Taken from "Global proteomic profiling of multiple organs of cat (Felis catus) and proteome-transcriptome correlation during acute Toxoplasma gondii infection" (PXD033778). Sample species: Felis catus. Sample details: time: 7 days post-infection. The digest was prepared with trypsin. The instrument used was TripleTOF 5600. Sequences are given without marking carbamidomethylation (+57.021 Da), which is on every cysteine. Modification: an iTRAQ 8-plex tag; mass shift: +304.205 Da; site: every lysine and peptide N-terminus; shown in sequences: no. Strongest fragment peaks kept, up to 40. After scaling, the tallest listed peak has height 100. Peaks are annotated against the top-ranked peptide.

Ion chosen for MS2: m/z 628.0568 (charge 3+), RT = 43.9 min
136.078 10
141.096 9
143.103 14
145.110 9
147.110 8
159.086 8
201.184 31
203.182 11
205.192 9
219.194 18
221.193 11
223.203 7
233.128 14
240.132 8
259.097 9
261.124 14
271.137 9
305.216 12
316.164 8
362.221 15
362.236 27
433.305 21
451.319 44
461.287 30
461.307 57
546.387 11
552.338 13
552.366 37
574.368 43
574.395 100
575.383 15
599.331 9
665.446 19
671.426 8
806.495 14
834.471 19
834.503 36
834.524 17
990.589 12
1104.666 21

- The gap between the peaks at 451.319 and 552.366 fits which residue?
  Between the peaks lies a gap of 101.047, matching threonine (T), for which the residue mass is 101.048.

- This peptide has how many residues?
  A total of 12 residues.

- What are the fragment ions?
  immonium Y 136.078, internal-PY-CO 233.128, internal-PY 261.124, intact tag 305.216, b1 362.236, a2 433.305, y1 451.319, b2 461.307, a3 546.387, y2 552.366, b3 574.395, y3 665.446, b5 834.503, b7 990.589

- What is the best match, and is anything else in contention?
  {"GVLPYVGNLITK": 0.99}

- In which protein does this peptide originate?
  UBR-type domain-containing protein (UBR4, A0ABI7ZK53), residues 4313 to 4324.

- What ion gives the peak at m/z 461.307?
  For m/z 461.307, the assignment is b2: the first 2 residues (GV), charge 1+.

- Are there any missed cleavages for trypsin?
  Zero.

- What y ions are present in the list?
  y1, y2 and y3.